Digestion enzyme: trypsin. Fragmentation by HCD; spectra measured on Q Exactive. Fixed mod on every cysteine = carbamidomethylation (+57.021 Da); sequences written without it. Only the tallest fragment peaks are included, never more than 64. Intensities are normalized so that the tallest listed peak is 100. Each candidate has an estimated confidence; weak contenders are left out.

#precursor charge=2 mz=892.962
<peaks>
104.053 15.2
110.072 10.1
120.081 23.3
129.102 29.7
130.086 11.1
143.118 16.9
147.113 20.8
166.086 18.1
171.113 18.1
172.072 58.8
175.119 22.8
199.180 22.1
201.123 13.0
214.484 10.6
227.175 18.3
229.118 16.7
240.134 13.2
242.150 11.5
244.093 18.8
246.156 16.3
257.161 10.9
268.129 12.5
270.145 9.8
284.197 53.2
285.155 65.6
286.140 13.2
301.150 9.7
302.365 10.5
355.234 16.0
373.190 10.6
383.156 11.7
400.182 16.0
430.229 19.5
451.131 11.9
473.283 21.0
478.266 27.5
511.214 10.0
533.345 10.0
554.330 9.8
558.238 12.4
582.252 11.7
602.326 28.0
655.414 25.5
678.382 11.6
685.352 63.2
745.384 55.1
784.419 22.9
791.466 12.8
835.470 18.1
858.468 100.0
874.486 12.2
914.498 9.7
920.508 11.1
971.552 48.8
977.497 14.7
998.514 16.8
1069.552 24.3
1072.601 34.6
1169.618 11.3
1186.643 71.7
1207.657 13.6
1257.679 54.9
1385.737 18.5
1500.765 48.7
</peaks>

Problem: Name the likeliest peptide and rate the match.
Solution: NGIDQANTILE(+14.02)ENIAR, probability 0.90

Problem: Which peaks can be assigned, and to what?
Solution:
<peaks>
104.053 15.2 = ?
110.072 10.1 = ?
120.081 23.3 = ?
129.102 29.7 = ?
130.086 11.1 = ?
143.118 16.9 = int GI-CO
147.113 20.8 = ?
166.086 18.1 = ?
171.113 18.1 = int GI
172.072 58.8 = b2
175.119 22.8 = y1
199.180 22.1 = int IL-CO
201.123 13.0 = int ID-CO
214.484 10.6 = ?
227.175 18.3 = int IL
229.118 16.7 = int ID
240.134 13.2 = ?
242.150 11.5 = ?
244.093 18.8 = int DQ
246.156 16.3 = y2
257.161 10.9 = a3
268.129 12.5 = b3-NH3
270.145 9.8 = ?
284.197 53.2 = ?
285.155 65.6 = b3
286.140 13.2 = int GID
301.150 9.7 = ?
302.365 10.5 = ?
355.234 16.0 = ?
373.190 10.6 = ?
383.156 11.7 = b4-NH3
400.182 16.0 = b4
430.229 19.5 = ?
451.131 11.9 = ?
473.283 21.0 = y4
478.266 27.5 = ?
511.214 10.0 = b5-NH3
533.345 10.0 = ?
554.330 9.8 = ?
558.238 12.4 = ?
582.252 11.7 = b6-NH3
602.326 28.0 = y5
655.414 25.5 = ?
678.382 11.6 = ?
685.352 63.2 = ?
745.384 55.1 = y6
784.419 22.9 = ?
791.466 12.8 = ?
835.470 18.1 = ?
858.468 100.0 = y7
874.486 12.2 = ?
914.498 9.7 = ?
920.508 11.1 = ?
971.552 48.8 = y8
977.497 14.7 = ?
998.514 16.8 = ?
1069.552 24.3 = ?
1072.601 34.6 = y9
1169.618 11.3 = y10-NH3
1186.643 71.7 = y10
1207.657 13.6 = ?
1257.679 54.9 = y11
1385.737 18.5 = y12
1500.765 48.7 = y13
</peaks>

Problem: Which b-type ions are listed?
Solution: b2, b3 and b4.

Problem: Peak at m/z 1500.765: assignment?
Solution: Ion y13 is the peak at m/z 1500.765: the last 13 residues (DQANTILEENIAR), charge 1+.

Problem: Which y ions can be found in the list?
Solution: y1, y2, y4, y5, y6, y7, y8, y9, y10, y11, y12 and y13.